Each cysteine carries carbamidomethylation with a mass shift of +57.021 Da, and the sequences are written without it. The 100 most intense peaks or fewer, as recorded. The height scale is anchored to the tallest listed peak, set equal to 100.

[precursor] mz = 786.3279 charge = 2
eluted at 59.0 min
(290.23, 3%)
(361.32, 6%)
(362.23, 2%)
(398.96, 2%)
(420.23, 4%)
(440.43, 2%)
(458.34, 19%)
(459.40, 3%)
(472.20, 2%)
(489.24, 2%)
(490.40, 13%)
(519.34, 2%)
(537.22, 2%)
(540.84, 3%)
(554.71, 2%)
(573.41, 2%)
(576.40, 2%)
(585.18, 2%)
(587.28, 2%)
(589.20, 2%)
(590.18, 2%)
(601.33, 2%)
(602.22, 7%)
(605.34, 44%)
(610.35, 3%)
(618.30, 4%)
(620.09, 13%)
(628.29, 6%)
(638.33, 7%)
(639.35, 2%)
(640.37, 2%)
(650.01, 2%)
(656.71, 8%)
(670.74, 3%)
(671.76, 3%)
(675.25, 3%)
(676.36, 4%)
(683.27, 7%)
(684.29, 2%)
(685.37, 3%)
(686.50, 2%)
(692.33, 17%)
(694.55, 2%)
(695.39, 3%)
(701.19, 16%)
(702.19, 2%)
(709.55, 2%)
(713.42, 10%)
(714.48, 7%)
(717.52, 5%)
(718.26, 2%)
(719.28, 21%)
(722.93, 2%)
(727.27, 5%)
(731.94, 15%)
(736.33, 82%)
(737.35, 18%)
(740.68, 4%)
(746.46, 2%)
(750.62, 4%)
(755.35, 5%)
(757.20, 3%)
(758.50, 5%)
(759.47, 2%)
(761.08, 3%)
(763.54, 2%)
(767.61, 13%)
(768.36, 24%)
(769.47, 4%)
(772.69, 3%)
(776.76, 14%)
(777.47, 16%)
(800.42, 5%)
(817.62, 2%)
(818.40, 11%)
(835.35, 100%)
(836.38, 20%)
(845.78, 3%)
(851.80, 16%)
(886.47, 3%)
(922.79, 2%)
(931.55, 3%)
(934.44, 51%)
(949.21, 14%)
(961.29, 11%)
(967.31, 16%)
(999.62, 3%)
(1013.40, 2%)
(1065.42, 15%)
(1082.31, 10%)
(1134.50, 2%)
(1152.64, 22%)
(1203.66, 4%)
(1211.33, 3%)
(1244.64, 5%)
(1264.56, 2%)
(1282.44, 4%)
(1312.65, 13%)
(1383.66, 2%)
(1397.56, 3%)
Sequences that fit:
- TSACSMVVMDEADR, 99%
Modified residues: only the fixed ones; Elemental formula: C60H102N18O25S3; Theoretical neutral mass: 1570.6426 Da; Error: -0.8 ppm; Backbone bonds with an ion: 12 of 13; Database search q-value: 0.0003; Protein's organism: Saccharomyces cerevisiae; Observed mass: 1570.641 Da; Order taken from the database: T1-S2
Ions assigned:
ion	m/z
y(2)	290.23
y(3)	361.32
y(4)	490.40
y(5)	605.34
y(6)	736.33
y(7)	835.35
y(8)	934.44
y(9)	1065.42
y(10)	1152.64
y(11)	1312.65
y(11)(2+)	656.71
y(12)	1383.66
y(12)(2+)	692.33
b(4)	420.23
b(6)	638.33
b(9)	967.31
b(10)	1082.31
b(12)	1282.44
b(13)	1397.56
y(5)-H2O	587.28
y(6)-H2O	718.26
y(10)-H2O	1134.50
b(5)-H2O	489.24
b(6)-H2O	620.09
b(12)-H2O	1264.56
a(6)	610.35
b(7)-H2O or y(6)-NH3	719.28
b(8)-H2O or y(7)-NH3	818.40
prec-H2O(2+)	777.47
y(3) isotope	362.23
b(6) isotope	639.35

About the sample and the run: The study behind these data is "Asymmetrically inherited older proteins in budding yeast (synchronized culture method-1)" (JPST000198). Organism(s): Saccharomyces cerevisiae. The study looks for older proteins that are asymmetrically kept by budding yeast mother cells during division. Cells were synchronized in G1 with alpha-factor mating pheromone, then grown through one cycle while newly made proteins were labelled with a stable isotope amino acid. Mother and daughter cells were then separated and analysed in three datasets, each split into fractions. Sample conditions: material: daughter cells; treatment: alpha-factor synchronization; time: one cell cycle after G1 release; fraction: fraction 3. For digestion, trypsin was used. Instrument | LTQ Orbitrap. Expect fragment mass errors of up to 0.5 m/z.